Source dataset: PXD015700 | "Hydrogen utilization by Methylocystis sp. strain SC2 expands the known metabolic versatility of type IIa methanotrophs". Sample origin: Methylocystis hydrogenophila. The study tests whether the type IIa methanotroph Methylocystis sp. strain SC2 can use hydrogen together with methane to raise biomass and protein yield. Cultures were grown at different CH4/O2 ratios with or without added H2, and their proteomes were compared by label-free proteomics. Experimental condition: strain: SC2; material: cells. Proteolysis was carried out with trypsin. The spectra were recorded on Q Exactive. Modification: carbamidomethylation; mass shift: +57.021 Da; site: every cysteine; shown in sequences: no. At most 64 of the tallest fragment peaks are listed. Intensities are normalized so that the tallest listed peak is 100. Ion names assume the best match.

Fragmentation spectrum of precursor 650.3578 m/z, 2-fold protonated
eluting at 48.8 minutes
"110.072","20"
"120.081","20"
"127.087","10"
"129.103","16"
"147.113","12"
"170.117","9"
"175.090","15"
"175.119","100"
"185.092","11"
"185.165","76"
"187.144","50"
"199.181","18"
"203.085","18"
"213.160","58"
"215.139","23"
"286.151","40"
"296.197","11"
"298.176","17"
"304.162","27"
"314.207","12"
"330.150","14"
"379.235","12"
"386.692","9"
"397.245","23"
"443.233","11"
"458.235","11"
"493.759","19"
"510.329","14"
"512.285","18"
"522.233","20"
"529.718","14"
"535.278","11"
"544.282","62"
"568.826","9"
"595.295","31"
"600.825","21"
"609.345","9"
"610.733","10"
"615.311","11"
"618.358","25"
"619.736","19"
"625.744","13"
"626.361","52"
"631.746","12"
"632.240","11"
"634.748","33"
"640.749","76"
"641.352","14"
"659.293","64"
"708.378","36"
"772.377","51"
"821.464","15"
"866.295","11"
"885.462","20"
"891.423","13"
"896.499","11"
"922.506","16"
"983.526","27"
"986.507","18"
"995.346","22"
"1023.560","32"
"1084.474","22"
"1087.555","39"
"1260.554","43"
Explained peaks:
mz,ion
175.119,y1+
522.233,y4+
659.293,y5+
330.150,y5++
772.377,y6+
386.692,y6++
885.462,y7+
443.233,y7++
986.507,y8+
493.759,y8++
1087.555,y9+
544.282,y9++
600.825,y10++
213.160,b2+
314.207,b3+
458.235,y4-CH4SO+
595.295,y5-CH4SO+
708.378,y6-CH4SO+
821.464,y7-CH4SO+
922.506,y8-CH4SO+
1023.560,y9-CH4SO+
512.285,y9-CH4SO++
535.278,y9-H2O++
568.826,y10-CH4SO++
296.197,b3-H2O+
397.245,b4-H2O+
510.329,b5-H2O+
185.165,a2+
618.358,precursor-CH4SO++
641.352,precursor-H2O++
187.144,internal LT-CO
215.139,internal LT
110.072,immonium H
Top hit: VLTTLLHEM[Oxidation]AR
Assignment confidence: near certain, 99%
PTMs: oxidation on M9 | Formula: C56H98N16O17S | Mass error: -0.5 ppm | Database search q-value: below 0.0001 | Precursor neutral mass: 1298.701 Da | Order not fixed by the main ion series: E8-A10